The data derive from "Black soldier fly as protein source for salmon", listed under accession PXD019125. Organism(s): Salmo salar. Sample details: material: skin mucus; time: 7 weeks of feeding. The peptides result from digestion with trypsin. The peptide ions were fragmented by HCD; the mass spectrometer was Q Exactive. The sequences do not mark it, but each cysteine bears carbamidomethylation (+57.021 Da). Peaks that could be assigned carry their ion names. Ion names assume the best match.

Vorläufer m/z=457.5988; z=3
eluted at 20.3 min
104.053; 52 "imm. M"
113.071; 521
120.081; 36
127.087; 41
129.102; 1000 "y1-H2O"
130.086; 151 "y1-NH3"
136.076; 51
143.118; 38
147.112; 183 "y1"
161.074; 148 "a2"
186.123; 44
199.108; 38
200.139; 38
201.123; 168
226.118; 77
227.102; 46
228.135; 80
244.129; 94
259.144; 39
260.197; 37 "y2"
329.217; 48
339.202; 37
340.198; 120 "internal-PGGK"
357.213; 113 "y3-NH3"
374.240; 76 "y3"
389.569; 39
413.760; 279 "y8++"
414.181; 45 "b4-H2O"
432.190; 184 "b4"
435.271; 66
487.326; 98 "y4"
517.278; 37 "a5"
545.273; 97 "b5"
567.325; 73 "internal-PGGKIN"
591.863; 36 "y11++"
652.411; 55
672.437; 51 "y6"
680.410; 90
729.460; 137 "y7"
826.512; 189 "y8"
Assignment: GMKDIPGGKINIK
Confidence in the match: firm, 99%
Runners-up: -
PTMs: none | Molecular formula: C60H107N17O17S | Monoisotopic mass: 1369.7752 Da | Precursor mass error: -0.4 ppm | Share of listed intensity explained: 65% | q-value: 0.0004 | Order taken from the database: G1-M2, K3-D4, G8-K9